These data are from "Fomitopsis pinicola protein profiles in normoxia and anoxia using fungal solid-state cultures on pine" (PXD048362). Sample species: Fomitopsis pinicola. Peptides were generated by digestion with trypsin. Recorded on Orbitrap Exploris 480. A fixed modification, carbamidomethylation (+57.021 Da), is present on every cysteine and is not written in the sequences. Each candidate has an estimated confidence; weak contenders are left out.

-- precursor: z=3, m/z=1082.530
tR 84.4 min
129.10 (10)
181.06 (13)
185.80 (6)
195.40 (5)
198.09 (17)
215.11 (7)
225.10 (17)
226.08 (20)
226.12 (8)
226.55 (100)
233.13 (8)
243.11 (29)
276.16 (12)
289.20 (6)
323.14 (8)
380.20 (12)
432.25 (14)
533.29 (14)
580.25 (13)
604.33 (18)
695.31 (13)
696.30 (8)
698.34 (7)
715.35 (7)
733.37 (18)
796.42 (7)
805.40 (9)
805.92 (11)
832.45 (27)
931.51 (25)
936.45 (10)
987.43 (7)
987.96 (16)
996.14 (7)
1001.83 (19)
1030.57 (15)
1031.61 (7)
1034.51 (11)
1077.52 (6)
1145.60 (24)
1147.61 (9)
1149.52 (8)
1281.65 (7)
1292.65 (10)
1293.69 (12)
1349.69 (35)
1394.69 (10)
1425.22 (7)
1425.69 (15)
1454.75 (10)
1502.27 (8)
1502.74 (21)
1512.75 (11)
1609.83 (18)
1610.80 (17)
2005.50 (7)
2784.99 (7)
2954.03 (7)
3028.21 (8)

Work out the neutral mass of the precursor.
3244.568 Da, where the mass equals 3 times (m/z − 1.00728).

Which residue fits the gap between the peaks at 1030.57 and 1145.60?
Difference 115.03, in line with aspartate (D) (residue mass 115.03).

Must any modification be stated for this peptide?
The answer is no.

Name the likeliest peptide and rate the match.
QNPGPQWEQLKTDNPYGFDVVVEATGVEK (confidence 0.99)

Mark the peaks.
{"y2": 276.16, "y4": 432.25, "y5": 533.29, "y6": 604.33, "y7": 733.37, "y8": 832.45, "y9": 931.51, "y10": 1030.57, "y11": 1145.60, "y12": 1292.65, "y13": 1349.69, "y14": 1512.75, "y15": 1609.83, "y15++": 805.40, "y19++": 1034.51, "y25++": 1425.22, "y27++": 1502.27, "y27+++": 1001.83, "b2": 243.11, "y1-H2O": 129.10, "y7-H2O": 715.35, "b2-H2O": 225.10, "b2-NH3": 226.08, "b3-NH3": 323.14, "b20-NH3++": 1149.52, "a2": 215.11, "int. PQ": 226.12, "int. PGPQWE": 695.31}